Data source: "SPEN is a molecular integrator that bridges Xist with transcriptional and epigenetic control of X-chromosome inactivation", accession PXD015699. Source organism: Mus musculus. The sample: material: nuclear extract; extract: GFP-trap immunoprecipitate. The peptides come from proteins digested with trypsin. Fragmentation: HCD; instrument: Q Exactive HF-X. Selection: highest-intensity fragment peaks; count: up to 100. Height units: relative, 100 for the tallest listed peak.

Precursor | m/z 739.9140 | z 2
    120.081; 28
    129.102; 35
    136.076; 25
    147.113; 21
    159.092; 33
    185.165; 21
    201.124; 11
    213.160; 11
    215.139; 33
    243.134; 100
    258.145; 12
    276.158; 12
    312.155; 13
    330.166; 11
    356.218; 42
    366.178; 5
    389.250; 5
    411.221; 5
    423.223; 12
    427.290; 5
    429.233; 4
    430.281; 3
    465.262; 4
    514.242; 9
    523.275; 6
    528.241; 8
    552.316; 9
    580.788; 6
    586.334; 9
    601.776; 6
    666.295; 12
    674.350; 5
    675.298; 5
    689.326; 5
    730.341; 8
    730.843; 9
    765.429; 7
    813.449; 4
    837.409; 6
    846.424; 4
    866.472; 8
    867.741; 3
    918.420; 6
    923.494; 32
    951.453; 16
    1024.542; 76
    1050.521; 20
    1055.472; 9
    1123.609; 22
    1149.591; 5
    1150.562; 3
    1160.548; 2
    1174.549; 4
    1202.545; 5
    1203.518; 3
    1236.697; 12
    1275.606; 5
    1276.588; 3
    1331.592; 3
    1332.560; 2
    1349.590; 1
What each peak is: 389.25 is y3; 552.32 is y4; 765.43 is y6; 866.47 is y7; 923.49 is y8; 1024.54 is y9; 1123.61 is y10; 1236.70 is y11; 243.13 is b2; 356.22 is b3; 215.14 is a2; 185.17 is internal LV-CO; 201.12 is internal VT; 213.16 is internal LV; 258.15 is internal VTG; 136.08 is imm. Y
Likeliest peptide: LELVTGTNVYITR (0.99)
Mods: none
Calculated monoisotopic mass: 1477.8140 Da
Precursor mass error: -0.4 ppm
Bond coverage: 8 of 12
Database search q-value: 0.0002
Source protein: Nucleus accumbens-associated protein 1 (Nacc1, Q7TSZ8)
Protein positions: 355-367
Species: Mus musculus
Observed mass: 1477.813 Da
Probable co-eluting peptide: ESLVVNYEDLAAR [z=2] - 330.17 is b3; 429.23 is b4; 674.35 is y6; 837.41 is y7; 951.45 is y8; 1050.52 is y9; 1149.59 is y10